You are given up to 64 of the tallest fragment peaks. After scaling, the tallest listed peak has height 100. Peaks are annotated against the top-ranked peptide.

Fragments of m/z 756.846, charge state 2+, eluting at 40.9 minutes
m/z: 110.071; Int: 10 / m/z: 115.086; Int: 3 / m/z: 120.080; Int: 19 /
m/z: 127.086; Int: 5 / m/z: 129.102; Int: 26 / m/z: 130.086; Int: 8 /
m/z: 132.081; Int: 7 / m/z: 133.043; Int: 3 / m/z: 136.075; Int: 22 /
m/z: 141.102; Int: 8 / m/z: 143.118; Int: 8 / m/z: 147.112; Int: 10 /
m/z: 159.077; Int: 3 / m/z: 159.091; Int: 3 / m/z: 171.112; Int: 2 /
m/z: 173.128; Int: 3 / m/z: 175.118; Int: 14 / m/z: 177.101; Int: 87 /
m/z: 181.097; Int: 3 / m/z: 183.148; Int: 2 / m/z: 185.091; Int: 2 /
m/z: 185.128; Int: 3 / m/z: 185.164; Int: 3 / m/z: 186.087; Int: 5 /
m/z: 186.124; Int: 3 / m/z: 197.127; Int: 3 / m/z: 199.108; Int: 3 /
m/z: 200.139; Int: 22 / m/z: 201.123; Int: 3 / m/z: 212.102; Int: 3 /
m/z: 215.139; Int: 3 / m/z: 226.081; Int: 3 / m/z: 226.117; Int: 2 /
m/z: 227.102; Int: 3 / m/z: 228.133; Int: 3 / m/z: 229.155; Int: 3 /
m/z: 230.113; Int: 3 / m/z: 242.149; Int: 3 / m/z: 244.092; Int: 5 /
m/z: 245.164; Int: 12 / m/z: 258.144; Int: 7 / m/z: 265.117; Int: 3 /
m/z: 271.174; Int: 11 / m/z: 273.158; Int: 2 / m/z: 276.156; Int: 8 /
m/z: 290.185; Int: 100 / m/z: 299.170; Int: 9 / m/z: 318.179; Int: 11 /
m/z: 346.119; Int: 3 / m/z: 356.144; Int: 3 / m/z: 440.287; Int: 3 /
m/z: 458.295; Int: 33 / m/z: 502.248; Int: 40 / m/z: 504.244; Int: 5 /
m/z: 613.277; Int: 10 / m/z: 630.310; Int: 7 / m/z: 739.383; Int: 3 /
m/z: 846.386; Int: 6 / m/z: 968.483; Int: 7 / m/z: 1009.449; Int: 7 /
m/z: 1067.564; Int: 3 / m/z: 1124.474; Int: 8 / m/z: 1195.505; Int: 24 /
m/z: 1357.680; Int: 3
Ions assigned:
| m/z | ion |
|---|---|
| 147.112 | y1 +K |
| 276.156 | y2 +E |
| 502.248 | y4 +PE |
| 630.310 | y5 +Q |
| 846.386 | y7 +TD |
| 1009.449 | y8 +Y |
| 1124.474 | y9 +D |
| 1195.505 | y10 +A |
| 318.179 | b2 +[+57.0215]-FI |
| 504.244 | b4 +AD |
| 129.102 | y1-H2O |
| 130.086 | y1-NH3 |
| 258.144 | y2-H2O |
| 613.277 | y5-NH3 |
| 177.101 | a1 |
| 290.185 | a2 |
| 185.128 | int. IA |
| 199.108 | int. PE-CO |
| 226.117 | int. QP |
| 227.102 | int. PE |
| 244.092 | int. DQ |
| 265.117 | int. YT |
| 356.144 | int. PEE |
| 120.080 | immonium F |
| 136.075 | immonium Y |
Candidates, best first:
- [+57.0215]-FIADYTDQPEEK | 70%
- none of these | 30%

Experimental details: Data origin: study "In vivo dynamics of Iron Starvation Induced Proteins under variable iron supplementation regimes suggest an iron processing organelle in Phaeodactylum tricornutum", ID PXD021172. Species of origin: Phaeodactylum tricornutum. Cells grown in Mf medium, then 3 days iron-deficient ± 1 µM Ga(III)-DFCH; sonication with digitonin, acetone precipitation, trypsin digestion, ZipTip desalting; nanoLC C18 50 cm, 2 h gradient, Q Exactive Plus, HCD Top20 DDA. Recorded for this sample: material: cells. Digestion protease: trypsin. Recorded on Q Exactive Plus.